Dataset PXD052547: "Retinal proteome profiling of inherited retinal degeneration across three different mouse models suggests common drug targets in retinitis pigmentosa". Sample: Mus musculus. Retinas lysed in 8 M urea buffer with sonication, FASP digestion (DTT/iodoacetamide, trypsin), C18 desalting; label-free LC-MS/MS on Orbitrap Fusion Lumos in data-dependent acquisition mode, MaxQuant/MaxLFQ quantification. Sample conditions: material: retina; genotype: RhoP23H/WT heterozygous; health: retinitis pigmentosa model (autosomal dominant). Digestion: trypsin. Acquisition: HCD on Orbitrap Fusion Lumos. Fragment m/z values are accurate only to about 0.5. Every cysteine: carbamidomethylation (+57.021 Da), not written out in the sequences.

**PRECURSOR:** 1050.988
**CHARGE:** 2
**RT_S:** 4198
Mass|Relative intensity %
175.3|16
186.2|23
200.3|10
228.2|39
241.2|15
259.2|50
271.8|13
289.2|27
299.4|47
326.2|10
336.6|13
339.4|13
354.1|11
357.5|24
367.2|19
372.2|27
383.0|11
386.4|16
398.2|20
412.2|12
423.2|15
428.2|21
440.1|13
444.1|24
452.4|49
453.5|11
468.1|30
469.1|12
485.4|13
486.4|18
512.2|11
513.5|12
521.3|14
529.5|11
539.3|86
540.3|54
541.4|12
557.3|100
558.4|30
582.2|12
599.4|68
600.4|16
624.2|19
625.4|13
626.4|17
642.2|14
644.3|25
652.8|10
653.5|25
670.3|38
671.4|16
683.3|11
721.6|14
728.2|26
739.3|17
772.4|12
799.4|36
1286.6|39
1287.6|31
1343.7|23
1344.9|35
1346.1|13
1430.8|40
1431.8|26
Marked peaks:
175.3: y1 +R
289.2: y2 +N
452.4: y3 +Y
599.4: y4 +F
728.2: y5 +E
799.4: y6 +A
1286.6: y10
1343.7: y11 +G
1430.8: y12 +S
772.4: y13^2 +I
259.2: b2 +EE
372.2: b3 +L
486.4: b4 +N
557.3: b5 +A
670.3: b6 +I
582.2: y4-17
241.2: b2-18
354.1: b3-18
539.3: b5-18
653.5: b6-17
739.3: b7-18
453.5: y3+i
558.4: b5+i
600.4: y4+i
671.4: b6+i
1287.6: y10+i
1431.8: y12+i
Candidate: EELNAISGPNEFAEFYNR isolated at M+1
Reliability: 90%
Elemental formula: C93H134N24O32
Calculated monoisotopic mass: 2098.9596 Da
Explained intensity: 56%
Bond coverage: 13 of 17
From protein: Splicing factor 3A subunit 3 (Sf3a3, Q9D554)
Protein's organism: Mus musculus
Observed mass: 2099.961 Da (M+1 peak)